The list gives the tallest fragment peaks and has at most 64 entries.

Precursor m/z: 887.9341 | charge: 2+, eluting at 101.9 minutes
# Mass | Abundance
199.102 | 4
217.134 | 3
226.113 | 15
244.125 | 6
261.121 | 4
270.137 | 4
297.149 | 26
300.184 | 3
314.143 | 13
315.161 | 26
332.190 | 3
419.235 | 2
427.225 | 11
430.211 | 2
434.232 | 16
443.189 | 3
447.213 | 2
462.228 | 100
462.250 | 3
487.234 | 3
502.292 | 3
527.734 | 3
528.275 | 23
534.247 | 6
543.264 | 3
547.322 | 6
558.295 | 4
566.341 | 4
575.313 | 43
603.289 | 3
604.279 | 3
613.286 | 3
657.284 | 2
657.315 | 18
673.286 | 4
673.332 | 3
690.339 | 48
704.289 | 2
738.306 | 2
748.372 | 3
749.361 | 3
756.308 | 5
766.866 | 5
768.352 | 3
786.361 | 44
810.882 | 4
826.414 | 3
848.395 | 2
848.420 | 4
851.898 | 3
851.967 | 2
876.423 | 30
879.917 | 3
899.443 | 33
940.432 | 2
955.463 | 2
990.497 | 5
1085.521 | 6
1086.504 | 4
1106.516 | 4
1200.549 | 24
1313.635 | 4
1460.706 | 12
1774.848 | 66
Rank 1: (+57.02)-VSAFIDWIEETIASH 75%
What each peak is:
mz,ion
226.113,b2-H2O
244.125,b2
297.149,b3-H2O
314.143,y3
315.161,b3
427.225,y4
462.228,b4
528.275,y5
543.264,y9 2+
547.322,a5
575.313,b5
657.315,y6
690.339,b6
768.352,y7-H2O
786.361,y7
848.420,a7
876.423,b7
899.443,y8
1085.521,y9
1200.549,y10
1313.635,y11
1460.706,y12
1774.848,precursor

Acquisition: Protease for the digest: trypsin.